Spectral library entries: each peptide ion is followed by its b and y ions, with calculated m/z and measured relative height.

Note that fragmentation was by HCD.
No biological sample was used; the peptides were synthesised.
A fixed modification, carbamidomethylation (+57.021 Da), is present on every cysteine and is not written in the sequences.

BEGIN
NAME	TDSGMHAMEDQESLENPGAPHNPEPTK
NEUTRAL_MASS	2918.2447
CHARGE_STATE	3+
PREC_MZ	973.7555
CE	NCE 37
                 m/z    RelativeIntensity           Annotation
--------------------------------------------------------------
             147.113                  231                   y1
             217.082                  285                   b2
             248.160                  223                   y2
             345.213                  999                   y3
             460.235                  294               y8(2+)
             474.256                   66                   y4
             538.195                   98              b10(2+)
             571.309                  757                   y5
             572.791                  251              y11(2+)
             602.224                  185              b11(2+)
             629.235                  383                   b6
             666.745                   64              b12(2+)
             685.352                  316                   y6
             700.272                  423                   b7
             710.261                   64              b13(2+)
             822.410                  140                   y7
             831.312                  294                   b8
             831.325                  294              b15(2+)
             919.463                  892                   y8
             960.355                  353                   b9
             990.500                  169                   y9
            1047.522                  210                  y10
            1075.382                  416                  b10
            1144.575                  622                  y11
            1203.441                  271                  b11
            1258.617                  109                  y12
            1332.483                  154                  b12
            1387.660                   52                  y13
            1419.515                  156                  b13
END

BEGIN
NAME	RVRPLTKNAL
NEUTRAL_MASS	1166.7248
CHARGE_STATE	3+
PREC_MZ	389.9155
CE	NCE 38
                 m/z    RelativeIntensity           Annotation
--------------------------------------------------------------
             132.102                  531                   y1
             203.139                  141                   y2
             206.643                  241               b3(2+)
             255.169                   17               b4(2+)
             256.177                  155                   b2
             311.711                  140               b5(2+)
             362.235                  383               b6(2+)
             412.278                  102                   b3
             426.282                  999               b7(2+)
             445.277                   42                   y4
             483.304                  697               b8(2+)
             509.331                   29                   b4
             518.822                   56               b9(2+)
             546.325                   27                   y5
             622.415                   43                   b5
             723.462                  160                   b6
             851.557                   18                   b7
END

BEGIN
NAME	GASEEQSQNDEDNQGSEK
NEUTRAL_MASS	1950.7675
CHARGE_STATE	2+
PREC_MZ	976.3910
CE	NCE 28
                 m/z    RelativeIntensity           Annotation
--------------------------------------------------------------
             147.113                  180                   y1
             216.098                  205                   b3
             276.155                  148                   y2
             345.140                  159                   b4
             363.187                  226                   y3
             420.209                  793                   y4
             474.183                  326                   b5
             548.267                  156                   y5
             602.242                  457                   b6
             662.310                  312                   y6
             689.274                  207                   b7
             739.803                  103              y13(2+)
             777.337                  350                   y7
             804.324                  107              y14(2+)
             906.380                  356                   y8
            1021.407                  520                   y9
            1046.402                   97                  b10
            1135.450                  760                  y10
            1263.508                  316                  y11
            1350.540                  999                  y12
            1478.599                  233                  y13
            1607.642                  131                  y14
END

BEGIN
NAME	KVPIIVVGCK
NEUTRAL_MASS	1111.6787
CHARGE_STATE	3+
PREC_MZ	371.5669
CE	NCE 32
                 m/z    RelativeIntensity           Annotation
--------------------------------------------------------------
             147.113                  499                   y1
             307.143                  350                   y2
             325.223                  184                   b3
             364.165                  999                   y3
             438.307                  350                   b4
             463.233                  929                   y4
             483.794                   87               b9(2+)
             551.392                  183                   b5
             562.302                  484                   y5
END